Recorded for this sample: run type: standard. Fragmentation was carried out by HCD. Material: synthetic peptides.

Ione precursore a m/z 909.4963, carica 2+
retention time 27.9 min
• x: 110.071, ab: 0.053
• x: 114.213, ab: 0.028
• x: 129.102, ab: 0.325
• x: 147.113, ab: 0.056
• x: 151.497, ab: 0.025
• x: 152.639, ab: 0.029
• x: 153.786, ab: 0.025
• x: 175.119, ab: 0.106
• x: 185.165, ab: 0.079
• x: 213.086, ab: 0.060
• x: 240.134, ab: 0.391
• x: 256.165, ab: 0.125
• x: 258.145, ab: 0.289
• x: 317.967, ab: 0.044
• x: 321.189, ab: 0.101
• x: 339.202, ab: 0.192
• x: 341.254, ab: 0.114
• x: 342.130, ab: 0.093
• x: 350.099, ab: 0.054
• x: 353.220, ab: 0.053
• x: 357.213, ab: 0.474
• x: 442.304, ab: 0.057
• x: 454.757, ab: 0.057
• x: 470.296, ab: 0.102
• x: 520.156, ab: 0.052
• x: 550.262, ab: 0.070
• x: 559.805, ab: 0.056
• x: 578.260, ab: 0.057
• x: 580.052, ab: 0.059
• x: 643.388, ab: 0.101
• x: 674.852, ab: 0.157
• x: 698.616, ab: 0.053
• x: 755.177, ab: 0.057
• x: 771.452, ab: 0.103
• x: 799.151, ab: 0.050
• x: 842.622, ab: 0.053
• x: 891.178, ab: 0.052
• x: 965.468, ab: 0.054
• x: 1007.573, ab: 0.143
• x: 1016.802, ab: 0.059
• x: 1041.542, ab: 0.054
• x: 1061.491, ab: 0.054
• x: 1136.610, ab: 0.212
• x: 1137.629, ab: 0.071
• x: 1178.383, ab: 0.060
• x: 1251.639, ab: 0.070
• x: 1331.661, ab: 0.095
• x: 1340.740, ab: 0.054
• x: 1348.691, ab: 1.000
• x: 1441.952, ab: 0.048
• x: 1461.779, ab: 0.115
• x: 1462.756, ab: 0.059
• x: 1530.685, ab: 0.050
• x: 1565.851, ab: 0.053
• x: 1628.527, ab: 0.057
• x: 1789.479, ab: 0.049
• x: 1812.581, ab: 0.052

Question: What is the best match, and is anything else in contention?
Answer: EKVIPDEVHQNQILR
Conf.: near certain, 99%

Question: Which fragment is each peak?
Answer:
y1+ 175.119
y5+ 643.388
y6+ 771.452
y7++ 454.757
y8+ 1007.573
y9+ 1136.610
y10+ 1251.639
y11+ 1348.691
y11++ 674.852
y12+ 1461.779
b2+ 258.145
b3+ 357.213
b4+ 470.296
y9-H2O++ 559.805
y11-NH3+ 1331.661
b2-H2O+ 240.134
b3-H2O+ 339.202
a4+ 442.304
int PD 213.086
int KVI 341.254
int PDE 342.130
int PDEVH 578.260
imm(H) 110.071